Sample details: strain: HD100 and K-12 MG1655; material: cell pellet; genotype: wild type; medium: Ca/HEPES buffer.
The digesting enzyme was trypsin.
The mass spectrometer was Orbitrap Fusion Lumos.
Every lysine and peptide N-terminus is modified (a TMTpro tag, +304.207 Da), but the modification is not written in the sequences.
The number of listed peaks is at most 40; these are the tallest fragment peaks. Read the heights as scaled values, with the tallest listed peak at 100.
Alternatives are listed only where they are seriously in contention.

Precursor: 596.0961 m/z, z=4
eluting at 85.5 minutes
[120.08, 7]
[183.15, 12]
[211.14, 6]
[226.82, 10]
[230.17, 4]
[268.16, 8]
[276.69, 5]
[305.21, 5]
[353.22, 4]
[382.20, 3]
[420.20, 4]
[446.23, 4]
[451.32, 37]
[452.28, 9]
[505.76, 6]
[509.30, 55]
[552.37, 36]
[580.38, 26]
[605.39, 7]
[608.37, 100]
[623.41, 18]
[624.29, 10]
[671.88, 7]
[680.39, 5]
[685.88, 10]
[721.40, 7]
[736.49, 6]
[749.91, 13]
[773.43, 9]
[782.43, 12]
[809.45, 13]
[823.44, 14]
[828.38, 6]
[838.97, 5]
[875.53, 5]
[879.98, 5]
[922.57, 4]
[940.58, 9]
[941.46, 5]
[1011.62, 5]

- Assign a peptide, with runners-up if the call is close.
  FGVPLGFGGPHAGFLATK
Reliability: 99%
Other possibilities: nothing close

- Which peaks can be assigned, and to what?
  * 451.32 = y1
* 552.37 = y2
* 276.69 = y2^2
* 623.41 = y3
* 736.49 = y4
* 940.58 = y6
* 1011.62 = y7
* 680.39 = y11^2
* 782.43 = y13^2
* 838.97 = y14^2
* 452.28 = b1
* 509.30 = b2
* 608.37 = b3
* 875.53 = b6
* 685.88 = b11^2
* 721.40 = b12^2
* 749.91 = b13^2
* 823.44 = b14^2
* 879.98 = b15^2
* 605.39 = y3-H2O
* 922.57 = y6-H2O
* 773.43 = y13-H2O^2
* 580.38 = a3
* 183.15 = internal-PL-CO
* 211.14 = internal-PL
* 268.16 = internal-PLG
* 120.08 = immonium F
* 305.21 = tag ion

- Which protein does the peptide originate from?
  Glycine dehydrogenase (decarboxylating) (gcvP, Q6MPZ6), residues 271 to 288.